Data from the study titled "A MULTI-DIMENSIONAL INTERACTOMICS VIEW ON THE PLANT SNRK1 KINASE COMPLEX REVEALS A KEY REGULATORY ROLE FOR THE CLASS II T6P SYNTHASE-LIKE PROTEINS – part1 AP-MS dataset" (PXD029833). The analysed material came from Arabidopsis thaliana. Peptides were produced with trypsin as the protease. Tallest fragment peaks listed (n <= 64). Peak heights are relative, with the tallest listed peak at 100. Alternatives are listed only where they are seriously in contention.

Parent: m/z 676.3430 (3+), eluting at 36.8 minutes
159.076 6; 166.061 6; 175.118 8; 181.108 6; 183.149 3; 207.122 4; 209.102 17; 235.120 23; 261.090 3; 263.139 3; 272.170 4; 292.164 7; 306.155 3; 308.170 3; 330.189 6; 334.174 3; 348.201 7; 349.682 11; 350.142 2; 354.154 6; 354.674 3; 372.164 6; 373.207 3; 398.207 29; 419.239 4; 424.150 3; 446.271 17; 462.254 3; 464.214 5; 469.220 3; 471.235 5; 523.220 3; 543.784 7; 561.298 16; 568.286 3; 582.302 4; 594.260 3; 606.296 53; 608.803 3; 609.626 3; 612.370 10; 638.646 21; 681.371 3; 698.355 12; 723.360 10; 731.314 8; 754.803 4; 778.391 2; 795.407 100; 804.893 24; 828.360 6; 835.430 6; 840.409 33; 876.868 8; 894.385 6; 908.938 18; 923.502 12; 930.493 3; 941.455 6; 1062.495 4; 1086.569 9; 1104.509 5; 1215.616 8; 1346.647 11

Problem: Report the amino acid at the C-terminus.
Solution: Arginine (R)

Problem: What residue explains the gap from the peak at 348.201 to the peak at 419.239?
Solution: The observed gap, 71.038, agrees with the residue mass of alanine (A), 71.037.

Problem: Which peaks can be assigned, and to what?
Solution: y1+ +R 175.118 | y4+ +ASL 446.271 | y5+ +D 561.298 | y6+ +H 698.355 | y6++ 349.682 | y7+ +P 795.407 | y7++ 398.207 | y8+ +K 923.502 | y8++ 462.254 | y9+ +Y 1086.569 | y9++ 543.784 | y10+ +E 1215.616 | y11+ +M 1346.647 | y12++ +V 723.360 | y13++ +Y 804.893 | y14++ +A 840.409 | y15++ +H 908.938 | y15+++ 606.296 | y16+++ +P 638.646 | b3+ +LPH 348.201 | b4+ +A 419.239 | b5+ +Y 582.302 | b6+ +V 681.371 | b8+ +ME 941.455 | b9+ +Y 1104.509 | b3-H2O+ 330.189 | a2+ 183.149 | internal AS 159.076 | internal HA-CO 181.108 | internal PH-CO 207.122 | internal HA 209.102 | internal PH 235.120 | internal ME 261.090 | internal YV 263.139 | internal YK 292.164 | internal PHA 306.155 | internal AYV 334.174 | internal PHD 350.142 | internal HAY 372.164 | internal MEY 424.150 | internal PHAY 469.220 | internal HAYV 471.235 | internal YVME 523.220 | internal PHAYV 568.286

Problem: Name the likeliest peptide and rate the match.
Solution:
1) LPHAYVMEYKPHDASLR: 99%